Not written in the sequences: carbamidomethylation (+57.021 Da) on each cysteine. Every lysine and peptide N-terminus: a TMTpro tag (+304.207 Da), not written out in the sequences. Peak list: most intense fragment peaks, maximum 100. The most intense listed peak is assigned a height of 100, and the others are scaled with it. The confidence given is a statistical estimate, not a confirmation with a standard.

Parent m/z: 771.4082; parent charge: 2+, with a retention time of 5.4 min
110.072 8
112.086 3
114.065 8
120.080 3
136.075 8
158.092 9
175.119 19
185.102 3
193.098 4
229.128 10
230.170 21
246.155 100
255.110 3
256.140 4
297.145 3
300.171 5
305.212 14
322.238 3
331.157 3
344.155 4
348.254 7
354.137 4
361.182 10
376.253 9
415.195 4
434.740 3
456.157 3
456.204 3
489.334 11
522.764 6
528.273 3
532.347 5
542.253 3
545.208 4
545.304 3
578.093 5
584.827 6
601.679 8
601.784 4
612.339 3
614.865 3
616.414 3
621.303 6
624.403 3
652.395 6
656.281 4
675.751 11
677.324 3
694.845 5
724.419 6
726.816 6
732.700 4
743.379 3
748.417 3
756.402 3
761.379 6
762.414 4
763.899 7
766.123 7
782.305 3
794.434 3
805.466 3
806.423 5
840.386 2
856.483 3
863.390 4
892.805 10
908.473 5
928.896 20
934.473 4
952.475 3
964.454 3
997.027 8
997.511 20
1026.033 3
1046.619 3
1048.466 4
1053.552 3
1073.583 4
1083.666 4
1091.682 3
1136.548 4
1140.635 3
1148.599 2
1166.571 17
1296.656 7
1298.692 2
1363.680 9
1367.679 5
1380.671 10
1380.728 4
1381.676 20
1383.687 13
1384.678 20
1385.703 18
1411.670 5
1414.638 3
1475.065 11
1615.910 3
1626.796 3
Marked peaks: 112.086 [immonium R-NH3]; 136.075 [immonium Y]; 158.092 [y(1)-NH3]; 175.119 [y(1)]; 229.128 [y(2)-NH3]; 246.155 [y(2)]; 305.212 [whole tag]; 344.155 [y(3)-NH3]; 348.254 [a(1)]; 361.182 [y(3)]; 376.253 [b(1)]; 415.195 [y(4)-NH3]; 489.334 [b(2)]; 528.273 [y(5)-NH3]; 545.304 [y(5)]; 624.403 [a(3)]; 652.395 [b(3)]; 743.379 [y(7)-H2O]; 761.379 [y(7)]; 762.414 [prec-H2O++]; 997.511 [b(6)]; 1166.571 [y(10)]; 1296.656 [b(9)]; 1367.679 [b(10)]
Ranking:
1. ALYESELADAR, probability 0.99
Molecular formula: C61[13C]7H109N15[15N]2O23 | Precursor mass error: -2.5 ppm | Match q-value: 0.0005 | Neutral mass: 1540.802 Da

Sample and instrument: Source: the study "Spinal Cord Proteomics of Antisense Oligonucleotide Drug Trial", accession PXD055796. Sample source (organism): Homo sapiens. Conditions of this sample: run type: fraction series; material: spinal cord tissue; extract: high-pH reversed-phase peptide fraction; fraction: 49. The proteins underwent trypsin digestion. Spectra from Orbitrap Astral, fragmentation method HCD.